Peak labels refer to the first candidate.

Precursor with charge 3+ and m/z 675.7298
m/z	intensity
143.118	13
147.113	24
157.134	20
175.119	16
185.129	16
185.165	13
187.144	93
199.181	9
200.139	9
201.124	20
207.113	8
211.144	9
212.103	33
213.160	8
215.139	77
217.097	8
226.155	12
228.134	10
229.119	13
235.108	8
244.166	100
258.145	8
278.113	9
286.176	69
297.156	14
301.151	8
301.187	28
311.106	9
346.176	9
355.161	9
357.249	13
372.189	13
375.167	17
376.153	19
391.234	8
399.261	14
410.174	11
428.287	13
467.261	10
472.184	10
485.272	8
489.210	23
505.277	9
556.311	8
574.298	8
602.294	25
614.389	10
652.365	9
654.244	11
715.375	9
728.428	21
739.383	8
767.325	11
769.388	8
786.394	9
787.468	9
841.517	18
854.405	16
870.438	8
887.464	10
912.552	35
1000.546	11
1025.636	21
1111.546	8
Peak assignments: 147.11 = y1+; 244.17 = y2+; 357.25 = y3+; 428.29 = y4+; 614.39 = y6+; 728.43 = y7+; 841.52 = y8+; 912.55 = y9+; 1025.64 = y10+; 215.14 = b2+; 286.18 = b3+; 399.26 = b4+; 887.46 = b8+; 1000.55 = b9+; 226.16 = y2-H2O+; 870.44 = b8-NH3+; 187.14 = a2+; 157.13 = internal LA-CO; 185.13 = internal LA; 200.14 = internal NL-CO; 211.14 = internal LP; 212.10 = internal PN; 228.13 = internal NL; 258.15 = internal SVA; 278.11 = internal NY; 301.15 = internal NSV; 372.19 = internal NSVA; 375.17 = internal PNY; 489.21 = internal PNYN; 602.29 = internal PNYNL; 715.38 = internal PNYNLI
Ranked matches:
1) TLALPNYNLIALNSVALPK 0.99
Modified residues: none; Formula: C94H157N23O26; Theoretical neutral mass: 2024.1670 Da; Precursor mass error: +0.3 ppm; Explained intensity: 67%; Bond coverage: 13 of 18; Neutral mass: 2024.168 Da; Residues the ladder does not order: T1-L2, P5-N8, S14-V15
Likely co-fragmented peptide: M(+15.99)YVDEIFSGLDYANFPK, 3+, precursor 675.65. Ions: 311.11 = b2+; 391.23 = y3+; 410.17 = b3+; 505.28 = y4+; 654.24 = b5+; 739.38 = y6+; 767.33 = b6+; 854.41 = y7+; 1111.55 = y10+

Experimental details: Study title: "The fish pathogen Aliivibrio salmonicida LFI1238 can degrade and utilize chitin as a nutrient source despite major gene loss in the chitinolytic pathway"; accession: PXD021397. Sample source (organism): Aliivibrio salmonicida LFI1238. Recorded for this sample: strain: LFI1238; medium: minimal medium with 1% beta-chitin as sole carbon source; time: mid-exponential phase. Protein cleavage by trypsin. Instrument: Q Exactive; fragmentation: HCD.